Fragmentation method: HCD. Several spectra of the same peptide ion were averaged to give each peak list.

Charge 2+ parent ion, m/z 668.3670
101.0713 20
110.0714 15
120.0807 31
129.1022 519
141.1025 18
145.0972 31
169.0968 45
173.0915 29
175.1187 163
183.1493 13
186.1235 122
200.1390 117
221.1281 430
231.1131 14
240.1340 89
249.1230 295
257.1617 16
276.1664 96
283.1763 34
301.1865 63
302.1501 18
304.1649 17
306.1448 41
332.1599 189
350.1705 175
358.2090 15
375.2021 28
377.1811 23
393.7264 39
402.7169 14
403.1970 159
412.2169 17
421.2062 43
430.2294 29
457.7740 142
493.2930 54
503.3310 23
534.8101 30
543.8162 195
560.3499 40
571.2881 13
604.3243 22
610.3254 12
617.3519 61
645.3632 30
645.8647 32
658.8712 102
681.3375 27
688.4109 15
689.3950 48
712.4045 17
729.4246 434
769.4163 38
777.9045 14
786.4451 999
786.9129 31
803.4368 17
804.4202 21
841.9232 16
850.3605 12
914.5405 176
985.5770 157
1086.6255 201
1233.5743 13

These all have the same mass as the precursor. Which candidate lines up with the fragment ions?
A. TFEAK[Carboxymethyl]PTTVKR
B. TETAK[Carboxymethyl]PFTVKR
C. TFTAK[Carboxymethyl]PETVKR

C, that is, TFTAK[Carboxymethyl]PETVKR.

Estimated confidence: 0.99
Explained peaks: 729.4246 y6, 221.1281 a2, 249.1230 b2, 332.1599 b3-H2O, 350.1705 b3, 175.1187 y1, 403.1970 b4-H2O, 421.2062 b4, 120.0807 immonium F, 503.3310 y4, 712.4045 y6-NH3, 231.1131 b2-H2O